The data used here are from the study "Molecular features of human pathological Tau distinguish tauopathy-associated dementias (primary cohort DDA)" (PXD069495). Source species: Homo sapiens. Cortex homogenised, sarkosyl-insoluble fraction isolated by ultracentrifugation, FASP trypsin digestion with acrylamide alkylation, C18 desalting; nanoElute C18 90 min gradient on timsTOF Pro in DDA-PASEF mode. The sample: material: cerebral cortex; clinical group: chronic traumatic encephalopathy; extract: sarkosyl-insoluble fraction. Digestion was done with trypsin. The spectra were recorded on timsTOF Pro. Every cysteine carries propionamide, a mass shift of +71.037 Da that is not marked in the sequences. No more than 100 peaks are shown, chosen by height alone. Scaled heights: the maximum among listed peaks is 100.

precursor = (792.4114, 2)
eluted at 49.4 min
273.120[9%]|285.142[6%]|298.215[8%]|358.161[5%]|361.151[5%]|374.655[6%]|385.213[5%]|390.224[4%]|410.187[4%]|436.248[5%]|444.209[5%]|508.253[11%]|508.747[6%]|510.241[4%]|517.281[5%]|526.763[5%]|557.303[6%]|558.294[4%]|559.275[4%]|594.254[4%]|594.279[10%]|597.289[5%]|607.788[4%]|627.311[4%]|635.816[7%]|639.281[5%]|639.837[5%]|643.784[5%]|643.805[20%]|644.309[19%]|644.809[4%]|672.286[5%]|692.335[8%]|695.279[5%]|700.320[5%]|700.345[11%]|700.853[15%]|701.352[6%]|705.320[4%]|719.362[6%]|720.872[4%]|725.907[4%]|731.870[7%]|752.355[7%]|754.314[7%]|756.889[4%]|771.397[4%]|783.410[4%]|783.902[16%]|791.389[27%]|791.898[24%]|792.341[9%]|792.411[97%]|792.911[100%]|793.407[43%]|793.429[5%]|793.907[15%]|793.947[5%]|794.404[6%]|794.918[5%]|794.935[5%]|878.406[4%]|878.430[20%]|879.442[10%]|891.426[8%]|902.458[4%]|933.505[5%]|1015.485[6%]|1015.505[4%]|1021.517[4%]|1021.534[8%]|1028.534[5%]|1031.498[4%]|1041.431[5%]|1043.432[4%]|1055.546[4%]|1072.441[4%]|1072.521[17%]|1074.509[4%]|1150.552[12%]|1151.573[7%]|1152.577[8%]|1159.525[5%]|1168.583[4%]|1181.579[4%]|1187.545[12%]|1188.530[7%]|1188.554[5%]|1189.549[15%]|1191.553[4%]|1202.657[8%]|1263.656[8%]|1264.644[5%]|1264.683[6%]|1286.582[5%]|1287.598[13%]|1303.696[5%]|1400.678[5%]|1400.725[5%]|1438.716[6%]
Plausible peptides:
- AIIVDGHSVEELCK (confident)
PTMs: only the fixed ones; Calculated monoisotopic mass: 1582.8025 Da; Bond coverage: 12 of 13; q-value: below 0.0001; Protein: Transketolase (TKT, P29401); Location: 213-226; Observed mass: 1582.808 Da; Peptide ends: one end was not made by the enzyme
Labelled peaks: parent 2+ iso1 = 792.911 | parent 2+ = 792.411 | parent 2+ iso2 = 793.407 | y7 = 878.430 | y11 2+ = 643.805 | y11 2+ iso1 = 644.309 | y9 = 1072.521 | parent-NH3 2+ = 783.902 | parent 2+ iso3 = 793.907 | b11 = 1150.552 | y10 = 1187.545 | y8 2+ = 508.253 | y12 2+ = 700.345 | y10 2+ = 594.279 | b3 = 298.215 | b12 = 1263.656 | y5 = 692.335 | b10 = 1021.534 | b13 2+ = 719.362 | y8 = 1015.485 | y11 = 1286.582 | internal VEE = 358.161 | y10 iso1 = 1188.554 | y11 2+ iso2 = 644.809 | y13 2+ = 756.889 | parent-H2O 2+ = 783.410